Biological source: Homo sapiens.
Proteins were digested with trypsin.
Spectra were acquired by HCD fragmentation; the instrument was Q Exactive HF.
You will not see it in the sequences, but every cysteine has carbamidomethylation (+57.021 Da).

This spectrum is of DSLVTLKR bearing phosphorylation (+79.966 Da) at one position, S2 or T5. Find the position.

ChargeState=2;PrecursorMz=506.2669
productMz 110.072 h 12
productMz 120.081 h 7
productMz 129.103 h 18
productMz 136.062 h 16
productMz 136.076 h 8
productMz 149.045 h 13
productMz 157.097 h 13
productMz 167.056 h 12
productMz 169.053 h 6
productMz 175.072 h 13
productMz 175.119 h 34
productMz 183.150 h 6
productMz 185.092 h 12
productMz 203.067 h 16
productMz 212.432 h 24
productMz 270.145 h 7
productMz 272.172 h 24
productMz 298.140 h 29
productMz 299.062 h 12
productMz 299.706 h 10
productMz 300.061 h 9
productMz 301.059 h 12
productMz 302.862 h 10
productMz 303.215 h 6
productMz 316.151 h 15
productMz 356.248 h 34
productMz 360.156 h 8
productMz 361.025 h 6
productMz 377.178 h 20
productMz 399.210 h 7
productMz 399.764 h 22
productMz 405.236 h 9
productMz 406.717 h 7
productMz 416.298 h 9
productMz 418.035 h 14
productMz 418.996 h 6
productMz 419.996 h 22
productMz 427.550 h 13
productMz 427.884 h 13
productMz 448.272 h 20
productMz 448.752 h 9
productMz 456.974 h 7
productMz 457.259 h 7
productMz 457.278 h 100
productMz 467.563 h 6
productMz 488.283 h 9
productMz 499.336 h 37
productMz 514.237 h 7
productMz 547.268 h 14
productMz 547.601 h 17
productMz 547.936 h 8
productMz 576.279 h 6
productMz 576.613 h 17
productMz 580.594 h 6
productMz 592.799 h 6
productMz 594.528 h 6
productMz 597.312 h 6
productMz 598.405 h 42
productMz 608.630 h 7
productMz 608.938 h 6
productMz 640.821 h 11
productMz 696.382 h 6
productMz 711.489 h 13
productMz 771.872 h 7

Modified at T5: DSLVT[Phospho]LKR. With the modification on T5 there is a fit to b2 at 203.067, b3 at 316.151 and y6²⁺ at 405.236; with it on S2 there is not.

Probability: 0.99
Labelled peaks:
* 175.07 = a2
* 175.12 = y1
* 203.07 = b2
* 298.14 = b3-H2O
* 299.71 = y5-H3PO4²⁺
* 303.22 = y2
* 316.15 = b3
* 356.25 = y6-H3PO4²⁺
* 399.76 = y7-H3PO4²⁺
* 405.24 = y6²⁺
* 416.30 = y3
* 448.75 = y7²⁺
* 457.28 = prec-H3PO4²⁺
* 499.34 = y4-H3PO4
* 597.31 = y4
* 598.41 = y5-H3PO4
* 696.38 = y5
* 711.49 = y6-H3PO4